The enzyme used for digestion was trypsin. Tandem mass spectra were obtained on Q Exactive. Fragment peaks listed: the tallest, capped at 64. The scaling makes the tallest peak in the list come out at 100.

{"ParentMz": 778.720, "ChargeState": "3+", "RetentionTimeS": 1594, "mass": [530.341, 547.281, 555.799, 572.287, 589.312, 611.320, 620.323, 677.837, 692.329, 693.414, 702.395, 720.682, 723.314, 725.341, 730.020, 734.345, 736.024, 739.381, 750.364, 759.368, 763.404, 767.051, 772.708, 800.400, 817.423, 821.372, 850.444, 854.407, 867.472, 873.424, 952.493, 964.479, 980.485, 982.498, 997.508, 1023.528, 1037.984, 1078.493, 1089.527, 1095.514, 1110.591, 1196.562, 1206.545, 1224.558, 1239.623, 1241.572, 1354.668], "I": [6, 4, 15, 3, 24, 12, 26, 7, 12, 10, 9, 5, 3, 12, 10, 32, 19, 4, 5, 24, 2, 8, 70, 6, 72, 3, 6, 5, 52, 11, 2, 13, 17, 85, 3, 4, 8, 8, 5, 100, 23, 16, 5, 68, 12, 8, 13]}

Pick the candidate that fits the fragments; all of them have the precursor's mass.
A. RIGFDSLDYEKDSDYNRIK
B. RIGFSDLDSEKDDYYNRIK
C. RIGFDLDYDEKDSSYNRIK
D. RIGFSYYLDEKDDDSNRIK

RIGFDLDYDEKDSSYNRIK, labeled C.

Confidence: 99%
Peaks accounted for: 530.341 is y4 | 693.414 is y5 | 867.472 is y7 | 982.498 is y8 | 1110.591 is y9 | 555.799 is y9++ | 620.323 is y10++ | 1354.668 is y11 | 677.837 is y11++ | 759.368 is y12++ | 873.424 is y14++ | 1089.527 is y18++ | 589.312 is b5 | 702.395 is b6 | 817.423 is b7 | 980.485 is b8 | 1095.514 is b9 | 1224.558 is b10 | 734.345 is b12++ | 821.372 is b14++ | 1037.984 is b17++ | 850.444 is y7-NH3 | 964.479 is y8-H2O | 547.281 is y9-NH3++ | 611.320 is y10-H2O++ | 750.364 is y12-H2O++ | 572.287 is b5-NH3 | 800.400 is b7-NH3 | 1078.493 is b9-NH3 | 1206.545 is b10-H2O | 725.341 is b12-H2O++ | 952.493 is a8 | 1196.562 is a10 | 772.708 is prec-H2O+++